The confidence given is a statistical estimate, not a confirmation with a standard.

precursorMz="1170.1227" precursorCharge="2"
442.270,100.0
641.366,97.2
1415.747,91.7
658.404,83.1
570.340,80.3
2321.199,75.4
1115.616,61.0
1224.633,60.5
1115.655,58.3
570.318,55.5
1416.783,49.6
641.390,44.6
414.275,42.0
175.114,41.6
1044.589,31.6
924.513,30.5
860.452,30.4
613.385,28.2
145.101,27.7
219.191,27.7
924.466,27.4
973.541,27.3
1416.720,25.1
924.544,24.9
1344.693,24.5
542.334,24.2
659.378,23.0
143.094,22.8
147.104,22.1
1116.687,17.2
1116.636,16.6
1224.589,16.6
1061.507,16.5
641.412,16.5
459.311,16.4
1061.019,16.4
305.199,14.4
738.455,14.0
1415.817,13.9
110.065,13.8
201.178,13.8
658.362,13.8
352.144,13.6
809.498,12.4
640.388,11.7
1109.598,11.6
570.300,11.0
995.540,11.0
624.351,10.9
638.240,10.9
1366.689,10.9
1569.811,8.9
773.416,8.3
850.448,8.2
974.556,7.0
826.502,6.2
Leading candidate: (+304.21)-HQAPADANDAALSDLQLER (about even); or (+304.21)-HQAPADANDAAISDLQLER (about even)
Mass alone cannot separate the I and L versions.
Precursor neutral mass: 2338.231 Da
Assigned peaks (best match): a1 (414.275) | b1 (442.270) | a2 (542.334) | b2 (570.340) | a3 (613.385) | b3-NH3 (624.351) | y5-H2O (640.388) | b3 (641.366) | y5 (658.404) | y6 (773.416) | y7 (860.452) | b6 (924.466) | y8 (973.541) | b7 (995.540) | y9 (1044.589) | y10 (1115.616) | b9 (1224.589) | y12 (1344.693) | b11 (1366.689) | y13 (1415.747)

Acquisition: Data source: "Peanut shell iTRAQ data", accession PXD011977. Sampled organism(s): Arachis hypogaea. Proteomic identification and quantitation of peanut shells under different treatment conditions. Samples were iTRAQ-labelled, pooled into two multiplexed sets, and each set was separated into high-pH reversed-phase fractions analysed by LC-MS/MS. Sample conditions: run type: fraction series; material: shell; extract: high-pH reversed-phase peptide fraction; itraq channels: mixed treatment conditions. The enzyme used for digestion was trypsin. Recorded on TripleTOF 5600.